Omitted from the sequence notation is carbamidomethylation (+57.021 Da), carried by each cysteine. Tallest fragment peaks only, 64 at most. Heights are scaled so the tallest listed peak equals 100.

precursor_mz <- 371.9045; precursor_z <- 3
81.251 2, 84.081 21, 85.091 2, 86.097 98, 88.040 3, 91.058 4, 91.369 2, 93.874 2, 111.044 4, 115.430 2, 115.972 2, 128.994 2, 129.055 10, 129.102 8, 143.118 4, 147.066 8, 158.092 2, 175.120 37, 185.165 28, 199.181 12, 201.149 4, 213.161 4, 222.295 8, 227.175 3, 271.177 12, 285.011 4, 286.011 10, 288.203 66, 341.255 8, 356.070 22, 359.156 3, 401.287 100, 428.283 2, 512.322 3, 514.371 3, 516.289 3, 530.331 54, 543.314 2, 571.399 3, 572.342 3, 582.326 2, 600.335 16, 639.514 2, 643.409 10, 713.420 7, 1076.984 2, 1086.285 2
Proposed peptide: KLVSDGLIIR, 99%
Mods: none
Molecular formula: C50H92N14O14
Calculated monoisotopic mass: 1112.6917 Da
Precursor error: -0.1 ppm
Matched intensity: 72%
Bond coverage: 7 of 9
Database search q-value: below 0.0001
From protein: Ribosomal protein L19 (BJF96_g989, A0A2J8CFP4)
Position in protein: 57-66
Residues whose order the peaks leave open: K1-V3
Fragment matches:
  84.081 K-NH3 immonium
  86.097 L/I immonium
  88.040 D immonium
  158.092 y1-NH3
  175.120 y1
  185.165 int LV-CO
  199.181 int LI-CO
  201.149 y3²⁺
  213.161 int LV
  227.175 int LI
  271.177 y2-NH3
  288.203 y2
  341.255 b3
  359.156 int VSDG
  401.287 y3
  428.283 b4
  514.371 y4
  543.314 b5
  571.399 y5
  572.342 a6
  582.326 b6-H2O
  600.335 b6
  713.420 b7

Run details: Sample source (organism): Verticillium dahliae JR2. The protein sample was treated with trypsin for digestion. The peptides were measured on Q Exactive HF. Processing: isotope clusters collapsed and converted to charge 1; other peaks left as measured.